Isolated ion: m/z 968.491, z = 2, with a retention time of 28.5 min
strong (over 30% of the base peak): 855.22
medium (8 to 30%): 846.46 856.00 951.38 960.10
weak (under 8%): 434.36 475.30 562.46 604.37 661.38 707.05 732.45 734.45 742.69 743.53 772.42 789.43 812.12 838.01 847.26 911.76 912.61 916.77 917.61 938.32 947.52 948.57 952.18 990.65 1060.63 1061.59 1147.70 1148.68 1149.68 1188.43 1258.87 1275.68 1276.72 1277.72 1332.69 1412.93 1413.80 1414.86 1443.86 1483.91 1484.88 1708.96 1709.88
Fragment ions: 855.22: y_14++, 846.46: y_6, 1147.70: y_9, 947.52: y_7, 742.69: y_12++, 1412.93: y_11, 1275.68: y_10, 1148.68: y_9 M+1, 1276.72: y_10 M+1, 604.37: y_4, 911.76: y_15++, 789.43: b_7, 1413.80: y_11 M+1, 475.30: y_3, 1708.96: y_14, 948.57: y_7 M+1, 661.38: b_6, 732.45: y_5, 772.42: b_7-NH3
Likeliest peptide: NIPQAHQSLTNKEWNR, secure, 99%
Calculated monoisotopic mass: 1934.9711 Da | Cleavages seen: 11 of 15 | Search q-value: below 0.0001 | Source protein: D-3-phosphoglycerate dehydrogenase (serA, A0A0H3KDB7) | Location: 118-133 | Observed mass: 1934.967 Da

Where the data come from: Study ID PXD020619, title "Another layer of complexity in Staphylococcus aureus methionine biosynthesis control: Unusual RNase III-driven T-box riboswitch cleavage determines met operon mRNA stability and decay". Species of origin: Staphylococcus aureus subsp. aureus str. Newman. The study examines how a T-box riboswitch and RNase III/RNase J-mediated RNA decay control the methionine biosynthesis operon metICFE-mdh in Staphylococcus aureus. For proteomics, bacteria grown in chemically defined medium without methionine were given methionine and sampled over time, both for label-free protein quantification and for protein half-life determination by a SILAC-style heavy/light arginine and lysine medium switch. Protein digestion was performed with trypsin. The experiment used CID for fragmentation. Fragment tolerance: 0.5 m/z.